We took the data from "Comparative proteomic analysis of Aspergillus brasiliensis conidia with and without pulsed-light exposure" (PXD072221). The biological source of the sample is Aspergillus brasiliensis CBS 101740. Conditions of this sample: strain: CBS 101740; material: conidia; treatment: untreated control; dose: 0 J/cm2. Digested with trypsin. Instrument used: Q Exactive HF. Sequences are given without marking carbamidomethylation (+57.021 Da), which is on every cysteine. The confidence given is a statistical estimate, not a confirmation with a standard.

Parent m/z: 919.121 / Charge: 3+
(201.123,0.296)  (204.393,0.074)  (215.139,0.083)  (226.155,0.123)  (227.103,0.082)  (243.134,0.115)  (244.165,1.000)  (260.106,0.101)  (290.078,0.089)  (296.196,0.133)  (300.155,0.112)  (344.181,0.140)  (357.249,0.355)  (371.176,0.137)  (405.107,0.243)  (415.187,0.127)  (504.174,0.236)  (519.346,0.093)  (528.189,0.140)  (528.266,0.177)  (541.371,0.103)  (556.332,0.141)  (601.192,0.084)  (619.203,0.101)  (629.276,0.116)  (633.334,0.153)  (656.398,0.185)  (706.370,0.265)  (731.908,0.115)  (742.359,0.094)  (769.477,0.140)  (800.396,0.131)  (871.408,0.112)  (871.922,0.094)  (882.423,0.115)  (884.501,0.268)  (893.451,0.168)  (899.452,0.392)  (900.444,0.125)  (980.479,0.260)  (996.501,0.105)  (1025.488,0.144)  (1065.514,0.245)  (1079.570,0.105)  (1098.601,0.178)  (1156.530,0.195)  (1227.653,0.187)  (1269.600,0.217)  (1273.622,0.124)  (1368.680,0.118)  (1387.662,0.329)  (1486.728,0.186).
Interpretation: VTLELGGNDPCIVCEDVDIDAIIPK
P(correct): 99%
Other contenders: nothing close
PTMs: only the fixed ones
Backbone bonds with an ion: 15 of 24
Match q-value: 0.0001
Taxon: Aspergillus brasiliensis
Neutral mass: 2754.341 Da
Residues whose order the peaks leave open: V1-T2, L3-L5, G6-D9, D16-V17, A21-I22, P24-K25
Annotation: 244.17 y2; 357.25 y3; 541.37 y5; 656.40 y6; 769.48 y7; 884.50 y8; 1098.60 y10; 1227.65 y11; 1387.66 y12; 1486.73 y13; 201.12 b2; 556.33 b5; 899.45 b9; 996.50 b10; 1156.53 b11; 1269.60 b12; 1368.68 b13; 226.16 y2-H2O; 871.92 y15-NH3^2; 296.20 b3-H2O; 882.42 b9-NH3; 215.14 int. TL; 243.13 int. LE; 260.11 int. VC; 290.08 int. CE; 300.16 int. ELG; 344.18 int. TLE; 371.18 int. PCI; 405.11 int. CED; 504.17 int. VCED